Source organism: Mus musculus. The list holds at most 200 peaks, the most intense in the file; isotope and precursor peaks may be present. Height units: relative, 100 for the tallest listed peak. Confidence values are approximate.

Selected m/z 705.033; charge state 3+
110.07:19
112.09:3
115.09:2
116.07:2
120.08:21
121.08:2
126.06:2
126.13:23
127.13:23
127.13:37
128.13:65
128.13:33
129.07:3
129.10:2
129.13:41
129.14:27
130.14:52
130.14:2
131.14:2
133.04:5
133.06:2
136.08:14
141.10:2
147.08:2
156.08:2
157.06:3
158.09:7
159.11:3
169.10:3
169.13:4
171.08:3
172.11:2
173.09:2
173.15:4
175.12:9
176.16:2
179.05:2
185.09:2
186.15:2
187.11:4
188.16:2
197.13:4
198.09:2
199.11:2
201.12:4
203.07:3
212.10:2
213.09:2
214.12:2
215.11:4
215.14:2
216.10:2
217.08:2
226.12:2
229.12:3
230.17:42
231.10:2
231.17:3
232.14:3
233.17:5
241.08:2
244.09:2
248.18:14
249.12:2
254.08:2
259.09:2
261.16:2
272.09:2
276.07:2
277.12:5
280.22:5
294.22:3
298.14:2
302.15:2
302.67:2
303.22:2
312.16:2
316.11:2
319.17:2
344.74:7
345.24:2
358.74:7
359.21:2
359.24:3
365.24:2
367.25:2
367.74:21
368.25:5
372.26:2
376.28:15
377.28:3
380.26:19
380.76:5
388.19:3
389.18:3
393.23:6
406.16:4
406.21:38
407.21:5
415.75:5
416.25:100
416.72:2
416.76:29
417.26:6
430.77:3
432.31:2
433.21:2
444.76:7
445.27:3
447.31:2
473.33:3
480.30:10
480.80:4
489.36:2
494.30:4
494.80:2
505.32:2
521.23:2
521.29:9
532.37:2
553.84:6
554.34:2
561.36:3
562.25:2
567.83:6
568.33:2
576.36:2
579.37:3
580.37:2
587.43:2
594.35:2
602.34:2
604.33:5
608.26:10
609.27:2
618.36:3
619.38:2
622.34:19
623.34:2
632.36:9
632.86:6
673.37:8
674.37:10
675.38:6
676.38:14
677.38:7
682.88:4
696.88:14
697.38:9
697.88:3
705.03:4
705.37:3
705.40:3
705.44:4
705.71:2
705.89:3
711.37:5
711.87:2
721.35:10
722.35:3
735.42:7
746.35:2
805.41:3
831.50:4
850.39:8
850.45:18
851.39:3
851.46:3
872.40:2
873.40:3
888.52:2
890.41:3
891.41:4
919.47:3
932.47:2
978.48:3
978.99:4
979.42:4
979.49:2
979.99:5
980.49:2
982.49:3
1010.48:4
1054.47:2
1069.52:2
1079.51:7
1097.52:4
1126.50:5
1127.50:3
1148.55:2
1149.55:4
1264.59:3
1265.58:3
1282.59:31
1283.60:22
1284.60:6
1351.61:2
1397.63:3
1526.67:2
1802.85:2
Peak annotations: imm(R-NH3) at 112.09, imm(F) at 120.08, imm(F) isotope at 121.08, reporter ion at 126.13, reporter ion at 127.13, reporter ion at 127.13, reporter ion at 128.13, reporter ion at 128.13, reporter ion at 129.13, reporter ion at 129.14, reporter ion at 130.14, reporter ion at 130.14, reporter ion at 131.14, y1-NH3+ at 158.09, y1+ at 175.12, int IS at 201.12, int SN(+0.98) at 203.07, y2-NH3+ at 215.11, tag ion at 230.17, int EE-CO at 231.10, tag ion isotope at 231.17, y2+ at 232.14, int EE-H2O at 241.08, int FE-CO at 249.12, int EE at 259.09, int FE at 277.12, b1++ at 294.22, y3-NH3+ at 302.15, y3+ at 319.17, b2++ at 358.74, b2++ isotope at 359.24, y4-H2O+ at 388.19, y4-NH3+ at 389.18, int FEE at 406.16, y4+ at 406.21, y4+ isotope at 407.21, b3++ at 416.25, b3++ isotope at 416.76, b3++ 2nd isotope at 417.26, int GVFE at 433.21, b4++ at 444.76, b4++ isotope at 445.27, b5++ at 494.30, b5++ isotope at 494.80, y5+ at 521.23, b6++ at 567.83, b6++ isotope at 568.33, b1+ at 587.43, y6+ at 608.26, y6+ isotope at 609.27, b7++ at 632.36, b7++ isotope at 632.86, b8++ at 696.88, b8++ isotope at 697.38, b8++ 2nd isotope at 697.88, prec+++ at 705.03, prec+++ isotope at 705.37, prec+++ 2nd isotope at 705.71, y7+ at 721.35, y7+ isotope at 722.35, b3+ at 831.50, y8+ at 850.39, y8+ isotope at 851.39, b4+ at 888.52, b13-H2O++ at 932.47, y10+ at 1126.50, y10+ isotope at 1127.50, y12-H2O+ at 1264.59, y12-H2O+ isotope at 1265.58, y12+ at 1282.59, y12+ isotope at 1283.60, y12+ 2nd isotope at 1284.60, y13+ at 1397.63, y14+ at 1526.67
Assignment: (+229.16)-K(+229.16)EN(+0.98)GVFEEISN(+0.98)SSGR, probability 99%
Elemental formula: C84[13C]8H147N21[15N]2O33 | Calculated mass: 2112.0741 Da | Intensity explained: 61% | Cleavages seen: 14 of 14 | Source protein: Neuroplastin (Nptn, P97300)